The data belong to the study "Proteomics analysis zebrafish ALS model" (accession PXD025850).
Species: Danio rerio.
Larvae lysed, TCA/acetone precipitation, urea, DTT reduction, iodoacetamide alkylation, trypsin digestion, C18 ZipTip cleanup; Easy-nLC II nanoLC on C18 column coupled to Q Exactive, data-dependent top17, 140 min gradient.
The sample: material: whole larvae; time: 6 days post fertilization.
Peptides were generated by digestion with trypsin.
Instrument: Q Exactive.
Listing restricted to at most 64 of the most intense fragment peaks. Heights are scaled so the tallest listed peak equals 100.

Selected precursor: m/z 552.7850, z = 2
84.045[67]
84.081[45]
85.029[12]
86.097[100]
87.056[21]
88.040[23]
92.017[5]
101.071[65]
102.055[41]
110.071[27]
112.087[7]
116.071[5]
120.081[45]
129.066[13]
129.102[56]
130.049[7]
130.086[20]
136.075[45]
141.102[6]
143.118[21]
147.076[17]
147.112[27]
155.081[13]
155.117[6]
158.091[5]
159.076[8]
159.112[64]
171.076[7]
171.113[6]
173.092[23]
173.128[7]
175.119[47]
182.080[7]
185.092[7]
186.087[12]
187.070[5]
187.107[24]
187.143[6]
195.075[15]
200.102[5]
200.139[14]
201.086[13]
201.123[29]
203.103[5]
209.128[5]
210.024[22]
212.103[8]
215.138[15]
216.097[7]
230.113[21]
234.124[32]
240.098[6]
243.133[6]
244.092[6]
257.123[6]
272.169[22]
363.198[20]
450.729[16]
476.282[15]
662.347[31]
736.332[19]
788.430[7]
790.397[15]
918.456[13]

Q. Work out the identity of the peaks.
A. y1+ +R = 175.119 | y3+ +ST = 363.198 | y4+ +L = 476.282 | y6+ +GE = 662.347 | y7+ +Q = 790.397 | y8+ +Q = 918.456 | b2+ +SV = 187.107 | y1-NH3+ = 158.091 | y8-H2O++ = 450.729 | a2+ = 159.112 | immonium E-H2O = 84.045 | immonium L/I = 86.097 | immonium Q = 101.071 | immonium E = 102.055 | immonium R-NH3 = 112.087

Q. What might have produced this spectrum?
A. SVQQGELSTR
Probability: 0.99

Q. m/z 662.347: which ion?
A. The peak at m/z 662.347 comes from y6+, that is, the last 6 residues (GELSTR), charge 1+.

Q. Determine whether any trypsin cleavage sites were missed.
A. Missed cleavages: none.

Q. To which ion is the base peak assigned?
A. At m/z 86.097: immonium L/I, corresponding to the immonium ion of leucine or isoleucine.

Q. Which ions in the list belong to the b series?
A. b2.